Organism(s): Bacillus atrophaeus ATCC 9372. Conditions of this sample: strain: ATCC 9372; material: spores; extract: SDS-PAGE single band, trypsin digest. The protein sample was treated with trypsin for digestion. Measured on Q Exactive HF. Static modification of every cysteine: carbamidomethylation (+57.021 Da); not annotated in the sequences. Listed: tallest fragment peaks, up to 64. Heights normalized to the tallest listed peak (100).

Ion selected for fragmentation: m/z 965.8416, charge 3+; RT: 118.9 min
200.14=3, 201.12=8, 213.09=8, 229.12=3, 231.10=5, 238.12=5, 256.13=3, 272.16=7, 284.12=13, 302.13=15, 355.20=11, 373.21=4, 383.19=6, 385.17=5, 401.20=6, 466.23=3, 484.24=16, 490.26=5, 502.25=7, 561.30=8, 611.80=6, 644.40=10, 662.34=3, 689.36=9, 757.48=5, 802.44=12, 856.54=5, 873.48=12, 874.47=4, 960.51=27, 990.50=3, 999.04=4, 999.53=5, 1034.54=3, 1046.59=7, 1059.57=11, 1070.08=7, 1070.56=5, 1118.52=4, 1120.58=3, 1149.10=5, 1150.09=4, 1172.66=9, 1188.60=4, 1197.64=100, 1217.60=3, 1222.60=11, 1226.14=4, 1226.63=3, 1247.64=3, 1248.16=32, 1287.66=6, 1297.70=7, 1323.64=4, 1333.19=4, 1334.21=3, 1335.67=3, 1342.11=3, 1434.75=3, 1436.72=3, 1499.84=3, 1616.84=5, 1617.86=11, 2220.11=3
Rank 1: ETAVTPGTAAPREDVIDLVSALQASIDR
Est. probability: 99%
Chemical formula: C123H207N35O45; Source protein: Non-homologous end joining protein Ku (ku, A0ABN3Z7J4); Position in protein: 229-256; Organism: Bacillus atrophaeus; Residues the ladder does not order: E1-T2, P11-D14, V15-D17, S25-R28
Ion assignments: 201.12 int(VT), 213.09 b2-H2O, 229.12 int(ID), 231.10 b2, 238.12 int(TPG-H2O), 256.13 int(TPG), 272.16 int(TAV), 284.12 b3-H2O, 302.13 b3, 355.20 int(VTPG), 373.21 a4, 383.19 b4-H2O, 401.20 b4, 484.24 b5-H2O, 490.26 y4, 502.25 b5, 561.30 y5, 689.36 y6, 802.44 y7, 873.48 y8, 960.51 y9, 999.04 y18^2, 1034.54 y19^2, 1059.57 y10, 1070.08 y20^2, 1120.58 y21^2, 1149.10 y22^2, 1172.66 y11, 1197.64 y23^2, 1248.16 y24^2, 1297.70 y25^2, 1333.19 y26^2, 1499.84 y14